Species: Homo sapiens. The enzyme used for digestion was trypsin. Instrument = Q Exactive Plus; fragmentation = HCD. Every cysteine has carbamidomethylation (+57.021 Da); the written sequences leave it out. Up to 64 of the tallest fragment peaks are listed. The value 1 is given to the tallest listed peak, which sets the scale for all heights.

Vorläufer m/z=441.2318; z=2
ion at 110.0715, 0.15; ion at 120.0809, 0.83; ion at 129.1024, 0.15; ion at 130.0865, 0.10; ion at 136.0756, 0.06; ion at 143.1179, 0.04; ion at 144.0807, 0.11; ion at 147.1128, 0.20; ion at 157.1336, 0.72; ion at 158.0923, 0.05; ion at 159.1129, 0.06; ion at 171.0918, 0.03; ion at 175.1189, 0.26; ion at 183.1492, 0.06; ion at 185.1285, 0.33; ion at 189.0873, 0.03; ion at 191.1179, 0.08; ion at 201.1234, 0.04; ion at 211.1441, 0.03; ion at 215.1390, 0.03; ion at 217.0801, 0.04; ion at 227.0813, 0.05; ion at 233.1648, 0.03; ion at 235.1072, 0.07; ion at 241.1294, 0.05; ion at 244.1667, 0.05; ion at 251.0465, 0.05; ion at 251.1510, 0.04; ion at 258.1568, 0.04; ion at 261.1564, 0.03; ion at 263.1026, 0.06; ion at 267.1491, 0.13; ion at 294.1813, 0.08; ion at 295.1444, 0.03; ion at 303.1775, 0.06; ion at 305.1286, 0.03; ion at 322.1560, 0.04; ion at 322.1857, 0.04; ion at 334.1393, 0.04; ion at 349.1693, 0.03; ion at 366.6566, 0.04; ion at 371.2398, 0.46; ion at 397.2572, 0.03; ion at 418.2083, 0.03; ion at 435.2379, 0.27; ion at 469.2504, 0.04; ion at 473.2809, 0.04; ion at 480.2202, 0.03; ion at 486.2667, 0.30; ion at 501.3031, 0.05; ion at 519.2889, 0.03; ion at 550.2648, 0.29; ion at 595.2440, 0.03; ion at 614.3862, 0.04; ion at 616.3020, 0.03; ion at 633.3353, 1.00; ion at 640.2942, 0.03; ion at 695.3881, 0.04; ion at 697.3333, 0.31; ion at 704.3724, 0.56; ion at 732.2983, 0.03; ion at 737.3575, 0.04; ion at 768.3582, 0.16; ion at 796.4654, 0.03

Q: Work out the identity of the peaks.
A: y1 +R at 175.1189; y2 +M(ox) at 322.1560; y3 +I at 435.2379; y4 +D at 550.2648; y5 +F at 697.3333; y5++ at 349.1693; b2 +LA at 185.1285; y1-NH3 at 158.0923; y2-CH4SO at 258.1568; y2-NH3 at 305.1286; y3-CH4SO at 371.2398; y3-NH3 at 418.2083; y4-CH4SO at 486.2667; y5-CH4SO at 633.3353; y6-CH4SO at 704.3724; a2 at 157.1336; internal FD-CO at 235.1072; internal FD at 263.1026; internal AFD at 334.1393; immonium F at 120.0809

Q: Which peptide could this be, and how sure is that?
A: LAFDIM(ox)R, 99%

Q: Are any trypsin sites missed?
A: There are none.